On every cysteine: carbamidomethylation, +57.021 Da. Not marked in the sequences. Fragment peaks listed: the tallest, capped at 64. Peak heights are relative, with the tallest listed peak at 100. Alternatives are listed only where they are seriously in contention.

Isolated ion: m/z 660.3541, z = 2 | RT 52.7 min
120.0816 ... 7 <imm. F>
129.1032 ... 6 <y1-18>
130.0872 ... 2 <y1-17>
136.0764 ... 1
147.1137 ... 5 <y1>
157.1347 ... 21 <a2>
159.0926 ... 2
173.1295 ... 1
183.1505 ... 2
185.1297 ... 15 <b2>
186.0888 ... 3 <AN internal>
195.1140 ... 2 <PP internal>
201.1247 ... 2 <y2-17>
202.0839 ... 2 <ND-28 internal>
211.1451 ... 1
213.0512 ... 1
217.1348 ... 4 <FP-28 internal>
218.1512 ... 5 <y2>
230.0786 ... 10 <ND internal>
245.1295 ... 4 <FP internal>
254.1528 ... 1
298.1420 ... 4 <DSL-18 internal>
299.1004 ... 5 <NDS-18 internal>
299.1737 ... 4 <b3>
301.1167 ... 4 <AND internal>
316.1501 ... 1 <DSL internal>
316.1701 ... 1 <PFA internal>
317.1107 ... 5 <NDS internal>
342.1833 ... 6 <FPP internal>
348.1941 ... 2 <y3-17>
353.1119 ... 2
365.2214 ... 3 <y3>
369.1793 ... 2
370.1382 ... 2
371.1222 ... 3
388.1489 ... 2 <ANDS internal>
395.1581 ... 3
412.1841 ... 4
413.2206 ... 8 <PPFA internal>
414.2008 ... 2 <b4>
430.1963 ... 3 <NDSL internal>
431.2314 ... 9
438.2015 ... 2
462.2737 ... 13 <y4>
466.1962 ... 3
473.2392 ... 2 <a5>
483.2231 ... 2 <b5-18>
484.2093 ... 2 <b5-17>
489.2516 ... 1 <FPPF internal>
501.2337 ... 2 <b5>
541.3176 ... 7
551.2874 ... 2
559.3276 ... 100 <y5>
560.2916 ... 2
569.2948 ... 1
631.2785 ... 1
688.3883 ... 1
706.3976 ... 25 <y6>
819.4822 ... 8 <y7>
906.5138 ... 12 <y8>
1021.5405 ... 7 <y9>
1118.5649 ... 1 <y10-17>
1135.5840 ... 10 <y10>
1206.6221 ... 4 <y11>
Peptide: LANDSLFPPFAK [very strong, 99%]
Modifications: none; Formula: C63H94N14O17; Calculated monoisotopic mass: 1318.6921 Da; From protein: Eukaryotic translation initiation factor 4 gamma 3 isoform X1 (LOC113495640, A0A7E5VPR5); Organism: Trichoplusia ni; Observed mass: 1318.694 Da

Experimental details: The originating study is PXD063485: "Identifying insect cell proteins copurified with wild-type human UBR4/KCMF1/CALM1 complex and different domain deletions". The sample comes from Trichoplusia ni. The sample: strain: High Five cells; material: purified recombinant human UBR4/KCMF1/CALM1 complex with copurified insect proteins; extract: HisTrap affinity and size-exclusion purification. The peptides come from proteins digested with trypsin. MS instrument: Orbitrap Exploris 480 | fragmentation: HCD.